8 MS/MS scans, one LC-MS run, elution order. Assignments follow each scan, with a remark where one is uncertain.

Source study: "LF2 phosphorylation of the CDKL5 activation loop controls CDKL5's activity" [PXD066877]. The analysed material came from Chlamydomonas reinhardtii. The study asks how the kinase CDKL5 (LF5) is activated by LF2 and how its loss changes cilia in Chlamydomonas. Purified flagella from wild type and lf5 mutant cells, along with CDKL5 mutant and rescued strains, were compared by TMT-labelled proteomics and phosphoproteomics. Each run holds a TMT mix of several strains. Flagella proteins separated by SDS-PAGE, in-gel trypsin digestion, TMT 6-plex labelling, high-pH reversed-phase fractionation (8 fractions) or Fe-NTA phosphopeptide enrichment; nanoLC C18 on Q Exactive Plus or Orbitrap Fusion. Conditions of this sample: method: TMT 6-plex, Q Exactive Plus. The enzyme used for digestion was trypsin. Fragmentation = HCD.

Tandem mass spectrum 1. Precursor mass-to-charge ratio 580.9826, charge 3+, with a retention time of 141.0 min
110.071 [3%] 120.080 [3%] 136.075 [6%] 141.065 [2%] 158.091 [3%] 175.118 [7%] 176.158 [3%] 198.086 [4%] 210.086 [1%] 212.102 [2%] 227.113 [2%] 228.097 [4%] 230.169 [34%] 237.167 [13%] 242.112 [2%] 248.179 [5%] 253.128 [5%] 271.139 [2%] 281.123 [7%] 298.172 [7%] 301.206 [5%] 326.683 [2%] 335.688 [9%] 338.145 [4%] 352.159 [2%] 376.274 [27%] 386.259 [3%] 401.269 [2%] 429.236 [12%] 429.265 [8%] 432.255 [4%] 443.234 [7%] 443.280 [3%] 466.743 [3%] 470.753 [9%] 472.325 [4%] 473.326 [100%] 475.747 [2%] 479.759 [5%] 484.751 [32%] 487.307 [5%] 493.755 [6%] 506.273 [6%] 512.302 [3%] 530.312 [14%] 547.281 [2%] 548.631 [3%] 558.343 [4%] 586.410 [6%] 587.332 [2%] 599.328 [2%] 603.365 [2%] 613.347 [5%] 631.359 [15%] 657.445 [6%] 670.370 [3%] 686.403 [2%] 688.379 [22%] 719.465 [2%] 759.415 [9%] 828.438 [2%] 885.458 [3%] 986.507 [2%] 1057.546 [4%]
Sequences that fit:
  (tmt)-AGATTGAS(ph)GTALPK(tmt): 95%
Modifications: a TMT 6/10/11-plex tag on the N-terminus, phosphorylation on S8 and a TMT 6/10/11-plex tag on K14
Theoretical neutral mass: 1739.9225 Da
Matched intensity: 59%
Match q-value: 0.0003
Observed mass: 1739.926 Da
Stretches of unproven order: G2-A3, S8-T10
Ion assignments: {"376.274": "y1", "473.326": "y2", "237.167": "y2(2+)", "586.410": "y3", "657.445": "y4", "301.206": "b1", "429.265": "b3", "530.312": "b4", "631.359": "b5", "688.379": "b6", "759.415": "b7", "512.302": "b4-H2O", "613.347": "b5-H2O", "670.370": "b6-H2O", "828.438": "b8-H3PO4", "885.458": "b9-H3PO4", "986.507": "b10-H3PO4", "1057.546": "b11-H3PO4", "401.269": "a3", "603.365": "a5", "230.169": "whole tag"}

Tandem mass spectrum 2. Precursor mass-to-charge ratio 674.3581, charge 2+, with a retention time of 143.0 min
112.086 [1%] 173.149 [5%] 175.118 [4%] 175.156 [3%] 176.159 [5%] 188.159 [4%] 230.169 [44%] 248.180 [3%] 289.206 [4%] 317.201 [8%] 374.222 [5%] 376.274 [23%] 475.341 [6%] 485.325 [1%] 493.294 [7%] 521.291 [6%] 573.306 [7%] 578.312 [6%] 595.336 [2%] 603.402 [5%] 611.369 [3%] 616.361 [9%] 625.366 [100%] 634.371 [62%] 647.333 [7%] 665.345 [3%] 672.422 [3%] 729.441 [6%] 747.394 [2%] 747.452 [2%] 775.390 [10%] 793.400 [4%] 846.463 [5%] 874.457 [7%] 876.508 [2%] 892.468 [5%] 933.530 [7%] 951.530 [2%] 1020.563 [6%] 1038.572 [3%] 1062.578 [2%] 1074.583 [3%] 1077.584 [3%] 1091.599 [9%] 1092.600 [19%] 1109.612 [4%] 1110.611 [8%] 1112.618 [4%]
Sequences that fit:
  (tmt)-SGFGS(ph)QVK(tmt): 99%
Modifications: a TMT 6/10/11-plex tag on the N-terminus, phosphorylation on S5 and a TMT 6/10/11-plex tag on K8
Theoretical neutral mass: 1346.7001 Da
Matched intensity: 58%
Observed mass: 1346.702 Da
Stretches of unproven order: none
Ion assignments: {"376.274": "y1", "475.341": "y2", "603.402": "y3", "317.201": "b1", "374.222": "b2", "521.291": "b3", "578.312": "b4", "672.422": "y4-H3PO4", "729.441": "y5-H3PO4", "876.508": "y6-H3PO4", "933.530": "y7-H3PO4", "647.333": "b5-H3PO4", "775.390": "b6-H3PO4", "874.457": "b7-H3PO4", "289.206": "a1", "493.294": "a3", "625.366": "parent-H3PO4(2+)", "665.345": "parent-H2O(2+)", "230.169": "whole tag"}

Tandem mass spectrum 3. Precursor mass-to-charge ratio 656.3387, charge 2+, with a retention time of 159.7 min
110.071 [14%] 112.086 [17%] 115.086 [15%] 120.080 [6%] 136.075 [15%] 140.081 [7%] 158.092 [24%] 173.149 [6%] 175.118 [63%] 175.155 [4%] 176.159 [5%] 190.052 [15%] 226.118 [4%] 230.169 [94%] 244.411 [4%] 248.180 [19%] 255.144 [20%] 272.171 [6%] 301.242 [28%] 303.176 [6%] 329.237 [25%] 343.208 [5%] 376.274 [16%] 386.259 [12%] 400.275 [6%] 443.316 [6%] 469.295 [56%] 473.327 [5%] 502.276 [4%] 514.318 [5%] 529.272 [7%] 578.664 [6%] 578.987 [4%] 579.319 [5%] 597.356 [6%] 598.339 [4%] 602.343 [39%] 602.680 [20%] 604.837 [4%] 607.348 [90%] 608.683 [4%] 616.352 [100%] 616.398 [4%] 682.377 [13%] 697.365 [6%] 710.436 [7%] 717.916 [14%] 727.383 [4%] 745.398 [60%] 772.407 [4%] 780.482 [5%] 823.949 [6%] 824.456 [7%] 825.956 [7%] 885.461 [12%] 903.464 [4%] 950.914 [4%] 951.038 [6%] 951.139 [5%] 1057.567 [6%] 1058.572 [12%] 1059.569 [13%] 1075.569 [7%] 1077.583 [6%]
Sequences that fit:
  (tmt)-VGT(ph)PTLMGAR: 99%
Modifications: a TMT 6/10/11-plex tag on the N-terminus and phosphorylation on T3
Theoretical neutral mass: 1310.6621 Da
Matched intensity: 49%
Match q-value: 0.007
Observed mass: 1310.663 Da
Stretches of unproven order: P4-M7, G8-A9
Ion assignments: {"175.118": "y1", "303.176": "y3", "745.398": "y7", "329.237": "b1", "386.259": "b2", "158.092": "y1-NH3", "727.383": "y7-H2O", "885.461": "y9-H3PO4", "469.295": "b3-H3PO4", "780.482": "b6-H3PO4", "301.242": "a1", "607.348": "parent-H3PO4(2+)", "112.086": "Imm-R-NH3", "230.169": "whole tag"}

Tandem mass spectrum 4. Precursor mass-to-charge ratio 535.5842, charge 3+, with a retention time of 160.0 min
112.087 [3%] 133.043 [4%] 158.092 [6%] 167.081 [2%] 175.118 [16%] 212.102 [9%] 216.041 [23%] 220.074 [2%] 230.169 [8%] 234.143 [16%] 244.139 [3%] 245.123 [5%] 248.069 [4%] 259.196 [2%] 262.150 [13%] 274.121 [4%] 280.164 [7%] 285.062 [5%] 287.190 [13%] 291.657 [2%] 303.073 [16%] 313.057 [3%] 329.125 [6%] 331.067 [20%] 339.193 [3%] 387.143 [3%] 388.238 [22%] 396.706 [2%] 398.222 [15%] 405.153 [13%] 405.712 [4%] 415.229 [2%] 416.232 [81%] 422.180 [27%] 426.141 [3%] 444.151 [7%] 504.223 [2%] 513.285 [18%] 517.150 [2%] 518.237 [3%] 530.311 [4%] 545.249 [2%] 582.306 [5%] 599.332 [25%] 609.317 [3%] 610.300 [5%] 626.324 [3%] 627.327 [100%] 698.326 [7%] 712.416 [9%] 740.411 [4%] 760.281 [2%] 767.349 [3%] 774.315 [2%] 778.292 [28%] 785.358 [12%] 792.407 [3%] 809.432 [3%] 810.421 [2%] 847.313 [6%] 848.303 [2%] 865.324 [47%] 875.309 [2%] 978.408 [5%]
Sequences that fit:
  (tmt)-GEPNISY(ph)IC(cam)SR: 95%
Modifications: a TMT 6/10/11-plex tag on the N-terminus, phosphorylation on Y7 and carbamidomethylation on C9
Theoretical neutral mass: 1603.7268 Da
Matched intensity: 86%
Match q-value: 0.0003
Observed mass: 1603.731 Da
Stretches of unproven order: Y7-I8
Ion assignments: {"175.118": "y1", "262.150": "y2", "422.180": "y3", "778.292": "y5", "865.324": "y6", "978.408": "y7", "287.190": "b1", "416.232": "b2", "513.285": "b3", "627.327": "b4", "740.411": "b5", "158.092": "y1-NH3", "244.139": "y2-H2O", "245.123": "y2-NH3", "405.153": "y3-NH3", "518.237": "y4-NH3", "760.281": "y5-H2O", "847.313": "y6-H2O", "848.303": "y6-NH3", "398.222": "b2-H2O", "609.317": "b4-H2O", "610.300": "b4-NH3", "809.432": "b6-H2O", "810.421": "b6-NH3", "259.196": "a1", "388.238": "a2", "599.332": "a4", "712.416": "a5", "212.102": "int(PN)", "220.074": "int(C(cam)S-CO)", "248.069": "int(C(cam)S)", "274.121": "int(IC(cam))", "303.073": "int(SY(ph)-CO)", "313.057": "int(SY(ph)-H2O)", "331.067": "int(SY(ph))", "426.141": "int(ISY(ph)-H2O)", "444.151": "int(ISY(ph))", "517.150": "int(Y(ph)IC(cam))", "112.087": "Imm-R-NH3", "133.043": "Imm-C(cam)", "216.041": "Imm-Y(ph)", "230.169": "whole tag"}

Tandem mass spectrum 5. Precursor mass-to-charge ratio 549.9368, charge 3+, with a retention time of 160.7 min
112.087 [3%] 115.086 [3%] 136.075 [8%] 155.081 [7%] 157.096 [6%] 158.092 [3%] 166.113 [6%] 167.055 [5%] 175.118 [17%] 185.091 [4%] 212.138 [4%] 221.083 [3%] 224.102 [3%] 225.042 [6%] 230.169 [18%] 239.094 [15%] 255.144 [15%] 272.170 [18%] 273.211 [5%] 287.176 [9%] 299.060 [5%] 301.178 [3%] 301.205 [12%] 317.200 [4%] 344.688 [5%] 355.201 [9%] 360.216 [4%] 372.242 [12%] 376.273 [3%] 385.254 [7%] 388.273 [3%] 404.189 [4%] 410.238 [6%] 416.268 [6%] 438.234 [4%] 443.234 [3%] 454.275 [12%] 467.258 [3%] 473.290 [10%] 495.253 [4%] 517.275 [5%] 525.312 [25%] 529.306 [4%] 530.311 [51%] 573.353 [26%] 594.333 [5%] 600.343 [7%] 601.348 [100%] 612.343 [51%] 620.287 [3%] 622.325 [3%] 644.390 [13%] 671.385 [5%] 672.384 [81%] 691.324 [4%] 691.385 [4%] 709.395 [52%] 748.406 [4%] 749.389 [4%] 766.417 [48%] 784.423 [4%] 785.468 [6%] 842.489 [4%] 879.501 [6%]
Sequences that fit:
  (tmt)-SVY(ph)SVDDLERR: 70%
  (tmt)-SVYS(ph)VDDLERR: 20%
Observed mass: 1646.789 Da
Ion assignments (top candidate): {"175.118": "y1", "166.113": "y2(2+)", "287.176": "y4(2+)", "344.688": "y5(2+)", "495.253": "y8(2+)", "317.200": "b1", "416.268": "b2", "158.092": "y1-NH3", "443.234": "y3-NH3", "388.273": "a2", "517.275": "parent-H3PO4(3+)", "112.087": "Imm-R-NH3", "136.075": "Imm-Y", "230.169": "whole tag"}

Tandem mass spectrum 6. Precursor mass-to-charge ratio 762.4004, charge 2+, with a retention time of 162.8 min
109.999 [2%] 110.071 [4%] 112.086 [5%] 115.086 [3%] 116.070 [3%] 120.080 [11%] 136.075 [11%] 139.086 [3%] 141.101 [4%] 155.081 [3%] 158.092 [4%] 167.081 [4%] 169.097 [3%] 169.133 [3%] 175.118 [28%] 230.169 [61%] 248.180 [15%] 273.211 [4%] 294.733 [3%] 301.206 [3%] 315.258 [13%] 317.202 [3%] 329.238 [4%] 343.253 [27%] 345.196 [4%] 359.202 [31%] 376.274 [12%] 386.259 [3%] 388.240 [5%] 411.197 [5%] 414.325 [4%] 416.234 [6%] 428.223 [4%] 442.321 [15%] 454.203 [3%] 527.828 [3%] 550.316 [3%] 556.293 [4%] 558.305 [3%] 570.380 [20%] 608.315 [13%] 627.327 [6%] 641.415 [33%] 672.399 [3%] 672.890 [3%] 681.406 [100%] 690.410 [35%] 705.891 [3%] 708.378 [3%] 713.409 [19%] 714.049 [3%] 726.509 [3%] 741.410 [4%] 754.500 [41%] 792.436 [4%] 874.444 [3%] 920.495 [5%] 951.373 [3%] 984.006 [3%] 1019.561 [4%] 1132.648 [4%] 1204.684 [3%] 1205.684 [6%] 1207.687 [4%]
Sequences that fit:
  (tmt)-LVQALPM(ox)S(ph)PSR: 98%
Modifications: a TMT 6/10/11-plex tag on the N-terminus, oxidation on M7 and phosphorylation on S8
Theoretical neutral mass: 1522.7782 Da
Matched intensity: 47%
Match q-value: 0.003
Observed mass: 1522.786 Da
Stretches of unproven order: P6-S8, P9-S10
Ion assignments: {"175.118": "y1", "359.202": "y3", "343.253": "b1", "442.321": "b2", "570.380": "b3", "641.415": "b4", "754.500": "b5", "158.092": "y1-NH3", "428.223": "y4-H3PO4", "315.258": "a1", "414.325": "a2", "726.509": "a5", "713.409": "parent-H3PO4(2+)", "112.086": "Imm-R-NH3", "230.169": "whole tag"}

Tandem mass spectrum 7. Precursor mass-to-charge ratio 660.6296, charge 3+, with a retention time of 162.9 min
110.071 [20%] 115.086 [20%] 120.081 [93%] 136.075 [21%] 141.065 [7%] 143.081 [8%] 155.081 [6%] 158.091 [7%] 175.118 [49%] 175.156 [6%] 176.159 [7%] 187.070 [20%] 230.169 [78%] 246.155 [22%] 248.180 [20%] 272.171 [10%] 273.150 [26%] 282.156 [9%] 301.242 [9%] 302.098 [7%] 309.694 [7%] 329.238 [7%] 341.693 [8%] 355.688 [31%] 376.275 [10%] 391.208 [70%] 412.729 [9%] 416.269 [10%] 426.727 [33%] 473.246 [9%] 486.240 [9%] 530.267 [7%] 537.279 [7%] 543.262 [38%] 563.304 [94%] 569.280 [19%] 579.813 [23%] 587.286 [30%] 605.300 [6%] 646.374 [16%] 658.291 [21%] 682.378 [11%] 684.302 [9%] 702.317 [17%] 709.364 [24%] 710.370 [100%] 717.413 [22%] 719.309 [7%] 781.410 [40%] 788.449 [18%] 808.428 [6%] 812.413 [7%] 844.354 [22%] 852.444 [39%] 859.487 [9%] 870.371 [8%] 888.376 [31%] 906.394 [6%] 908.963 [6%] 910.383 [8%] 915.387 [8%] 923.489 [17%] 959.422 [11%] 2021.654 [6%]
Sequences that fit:
  (tmt)-VSM(ox)FAAAAGEDGGGT(ph)SAR: 75%
  (tmt)-VSM(ox)FAAAAGEDGGGTS(ph)AR: 25%
Observed mass: 1978.867 Da
Ion assignments (top candidate): {"175.118": "y1", "246.155": "y2", "329.238": "b1", "416.269": "b2", "563.304": "b3", "710.370": "b4", "781.410": "b5", "852.444": "b6", "923.489": "b7", "158.091": "y1-NH3", "473.246": "y5-H3PO4", "530.267": "y6-H3PO4", "587.286": "y7-H3PO4", "702.317": "y8-H3PO4", "888.376": "y10-H3PO4", "959.422": "y11-H3PO4", "646.374": "b4-CH4SO", "717.413": "b5-CH4SO", "788.449": "b6-CH4SO", "859.487": "b7-CH4SO", "301.242": "a1", "682.378": "a4", "115.086": "int(AA-CO)", "143.081": "int(AA)", "187.070": "int(GE)", "302.098": "int(GED)", "120.081": "Imm-F", "230.169": "whole tag"}

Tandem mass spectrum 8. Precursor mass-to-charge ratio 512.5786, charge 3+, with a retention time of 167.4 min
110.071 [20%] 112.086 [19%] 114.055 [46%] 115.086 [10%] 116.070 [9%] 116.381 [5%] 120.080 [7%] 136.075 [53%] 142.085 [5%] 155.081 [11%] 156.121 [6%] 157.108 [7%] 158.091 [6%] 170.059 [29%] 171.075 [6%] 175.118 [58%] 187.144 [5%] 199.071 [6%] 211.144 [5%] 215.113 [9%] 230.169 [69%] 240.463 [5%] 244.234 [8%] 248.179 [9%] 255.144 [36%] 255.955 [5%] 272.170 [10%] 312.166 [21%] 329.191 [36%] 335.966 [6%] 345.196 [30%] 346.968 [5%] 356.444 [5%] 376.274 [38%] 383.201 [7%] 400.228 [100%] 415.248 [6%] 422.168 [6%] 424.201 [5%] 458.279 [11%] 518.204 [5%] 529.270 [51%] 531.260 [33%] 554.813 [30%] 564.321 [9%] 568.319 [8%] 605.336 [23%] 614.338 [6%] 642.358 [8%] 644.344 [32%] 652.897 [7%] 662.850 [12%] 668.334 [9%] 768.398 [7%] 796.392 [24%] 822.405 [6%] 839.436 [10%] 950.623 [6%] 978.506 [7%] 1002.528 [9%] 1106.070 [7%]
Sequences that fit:
  (ac)-ADTLRS(ph)QLEAGPR: 98%
Modifications: acetylation on the N-terminus and phosphorylation on S6
Theoretical neutral mass: 1534.7141 Da
Matched intensity: 50%
Observed mass: 1534.714 Da
Stretches of unproven order: D2-Q7
Ion assignments: {"175.118": "y1", "272.170": "y2", "329.191": "y3", "400.228": "y4", "529.270": "y5", "642.358": "y6", "114.055": "b1", "157.108": "y1-H2O", "158.091": "y1-NH3", "255.144": "y2-NH3", "312.166": "y3-NH3", "383.201": "y4-NH3", "839.436": "y8-H3PO4", "554.813": "y10-H3PO4(2+)", "605.336": "y11-H3PO4(2+)", "662.850": "y12-H3PO4(2+)", "668.334": "b6-H3PO4", "796.392": "b7-H3PO4", "155.081": "int(GP)", "112.086": "Imm-R-NH3"}